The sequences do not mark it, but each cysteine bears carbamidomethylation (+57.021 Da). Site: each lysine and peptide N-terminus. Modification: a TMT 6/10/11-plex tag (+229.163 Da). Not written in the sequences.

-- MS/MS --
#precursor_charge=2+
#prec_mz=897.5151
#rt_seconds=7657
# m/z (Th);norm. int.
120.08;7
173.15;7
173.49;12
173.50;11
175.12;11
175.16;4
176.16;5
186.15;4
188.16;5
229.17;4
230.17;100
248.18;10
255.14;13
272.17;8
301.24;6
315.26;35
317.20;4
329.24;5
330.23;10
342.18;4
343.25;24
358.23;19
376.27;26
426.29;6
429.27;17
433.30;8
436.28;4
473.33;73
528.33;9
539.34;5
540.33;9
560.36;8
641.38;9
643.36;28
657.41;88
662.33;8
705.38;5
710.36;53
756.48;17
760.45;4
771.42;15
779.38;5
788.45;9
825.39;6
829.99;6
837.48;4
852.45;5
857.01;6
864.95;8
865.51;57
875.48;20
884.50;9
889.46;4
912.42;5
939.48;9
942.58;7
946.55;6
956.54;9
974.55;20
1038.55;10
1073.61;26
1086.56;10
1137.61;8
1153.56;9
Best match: IM[Oxidation]NTFSVVPSPK
Assignment confidence: 0.99
Modified residues: oxidation on M2; Monoisotopic mass: 1793.0163 Da; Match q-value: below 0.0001; Observed mass: 1793.016 Da; Order not fixed by the main ion series: M2-T4
Assignments: intact tag = 230.17; y4 = 657.41; y2 = 473.33; precursor-CH4SO^2 = 865.51; a1 = 315.26; b8-CH4SO = 1073.61; y1 = 376.27; b1 = 343.25; b6-CH4SO = 875.48; b7-CH4SO = 974.55; y5 = 756.48; b7 = 1038.55; b3-CH4SO = 540.33; b5-CH4SO = 788.45; b4-CH4SO = 641.38; b6 = 939.48; b8 = 1137.61; y3 = 560.36; y7 = 942.58; imm(F) = 120.08; b2-CH4SO = 426.29; b5 = 852.45; b4 = 705.38
Probably mixed in: QAVDQISNGFFSPR, 2+, precursor 897.97. Ions: y1 = 175.12; y2 = 272.17; b2 = 429.27; b3 = 528.33; b4 = 643.36; y6 = 710.36; b5 = 771.42; b6 = 884.50

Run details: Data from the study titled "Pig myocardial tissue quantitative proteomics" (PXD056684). Source species: Sus scrofa domesticus. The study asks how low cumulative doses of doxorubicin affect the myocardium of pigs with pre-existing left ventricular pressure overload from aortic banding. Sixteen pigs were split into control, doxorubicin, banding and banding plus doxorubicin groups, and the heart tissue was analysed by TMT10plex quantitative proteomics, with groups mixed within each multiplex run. Digestion was done with trypsin. Note that the data were acquired on Orbitrap Fusion with HCD fragmentation.